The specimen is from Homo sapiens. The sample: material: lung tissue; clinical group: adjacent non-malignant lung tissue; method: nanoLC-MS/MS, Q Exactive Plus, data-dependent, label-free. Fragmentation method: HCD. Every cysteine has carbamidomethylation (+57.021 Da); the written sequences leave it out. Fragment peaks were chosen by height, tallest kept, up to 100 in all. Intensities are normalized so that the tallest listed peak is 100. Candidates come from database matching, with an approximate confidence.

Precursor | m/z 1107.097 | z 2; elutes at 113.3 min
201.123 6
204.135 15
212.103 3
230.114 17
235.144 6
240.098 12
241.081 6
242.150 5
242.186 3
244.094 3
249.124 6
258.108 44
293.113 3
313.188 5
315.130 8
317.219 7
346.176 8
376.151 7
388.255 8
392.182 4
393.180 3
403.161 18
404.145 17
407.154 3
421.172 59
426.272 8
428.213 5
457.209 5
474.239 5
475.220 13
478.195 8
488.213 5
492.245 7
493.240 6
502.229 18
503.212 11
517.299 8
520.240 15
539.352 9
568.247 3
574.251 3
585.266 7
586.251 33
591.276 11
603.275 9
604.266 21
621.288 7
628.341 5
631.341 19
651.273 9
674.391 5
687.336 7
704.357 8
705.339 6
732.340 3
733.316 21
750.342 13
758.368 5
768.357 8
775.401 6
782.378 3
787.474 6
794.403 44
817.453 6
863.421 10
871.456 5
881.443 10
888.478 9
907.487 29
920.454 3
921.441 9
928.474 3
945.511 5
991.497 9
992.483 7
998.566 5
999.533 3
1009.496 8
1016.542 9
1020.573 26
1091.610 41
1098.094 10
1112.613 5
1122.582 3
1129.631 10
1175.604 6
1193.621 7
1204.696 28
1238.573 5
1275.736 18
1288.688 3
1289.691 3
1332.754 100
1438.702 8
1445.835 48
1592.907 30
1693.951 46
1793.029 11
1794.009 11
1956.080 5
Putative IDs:
1. QEYVTFLGALALIYNEALKG 99%
Mods: none | Chemical formula: C104H161N23O30 | Calculated mass: 2212.1780 Da | Backbone bonds with an ion: 17 of 19 | Protein match: Protein S100-A6 (S100A6, P06703) | Location: 71-90 | Protein's organism: Homo sapiens | Observed mass: 2212.179 Da
Ion assignments: 1332.75 is y13; 421.17 is b3; 1445.84 is y14; 1693.95 is y16; 794.40 is y7; 258.11 is b2; 1091.61 is y10; 1592.91 is y15; 907.49 is y8; 1204.70 is y11; 1020.57 is y9; 604.27 is b5-NH3; 631.34 is y6; 1275.74 is y12; 502.23 is b4-H2O; 403.16 is b3-H2O; 404.15 is b3-NH3; 230.11 is a2; 204.14 is y2; 520.24 is b4; 750.34 is b6-H2O; 240.10 is b2-H2O; 1793.03 is y17; 503.21 is b4-NH3; 1098.09 is prec-H2O 2+; 881.44 is b7; 991.50 is b9-H2O; 603.28 is b5-H2O; 921.44 is b8-NH3; 768.36 is b6; 315.13 is int NEA; 1009.50 is b9; 388.26 is y4; 517.30 is y5; 478.20 is int YNEA; 492.25 is a4; 1193.62 is b11; 621.29 is b5; 317.22 is y3; 201.12 is int VT; 249.12 is int TF; 241.08 is b2-NH3; 1175.60 is b11-H2O; 428.21 is int NEAL; 242.15 is int LGA; 1956.08 is y18; 313.19 is int GALA; 392.18 is int EYV; 244.09 is int NE; 1289.69 is b12-H2O 13C; 1122.58 is b10; 920.45 is b8-H2O; 1288.69 is b12-H2O; 242.19 is int LK; 393.18 is a3; 293.11 is int EY; 407.15 is int YNE